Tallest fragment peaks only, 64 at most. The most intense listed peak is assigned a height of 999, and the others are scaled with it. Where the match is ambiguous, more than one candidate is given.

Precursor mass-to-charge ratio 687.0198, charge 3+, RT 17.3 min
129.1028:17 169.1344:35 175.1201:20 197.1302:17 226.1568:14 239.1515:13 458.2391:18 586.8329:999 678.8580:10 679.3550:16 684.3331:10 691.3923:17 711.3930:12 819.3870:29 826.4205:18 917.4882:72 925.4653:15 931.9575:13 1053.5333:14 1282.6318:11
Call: PVPKPEEPMDLDATQVHR (fairly high, 90%)
Modifications: none
Elemental formula: C89H143N25O29S
Theoretical neutral mass: 2058.0204 Da
Matched intensity: 11%
Bond coverage: 6 of 17
Protein match: non-specific serine/threonine protein kinase (DEACI_0839, A0A8S0WHJ5)
Residues: 273-290
Observed mass: 2058.038 Da
Order not shown by the fragments: P1-V2, P3-K4, P5-E7, P8-L11, A13-H17
Peak identities: [(169.1344, "a2+"), (175.1201, "y1+"), (197.1302, "b2+"), (711.3930, "y6+"), (819.3870, "y14++"), (826.4205, "y7+"), (931.9575, "y16++"), (1282.6318, "y11+")]

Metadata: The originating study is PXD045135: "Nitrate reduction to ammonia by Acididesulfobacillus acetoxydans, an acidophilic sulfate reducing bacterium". In terms of species, the sample is from Acididesulfobacillus acetoxydans. Sample details: strain: DSM 29876; material: cells; medium: anoxic basal medium with glycerol and yeast extract; time: mid-exponential phase; treatment: nitrate as electron acceptor (20 mM nitrate). For digestion, trypsin was used. Instrument and fragmentation method: Orbitrap Exploris 480, HCD.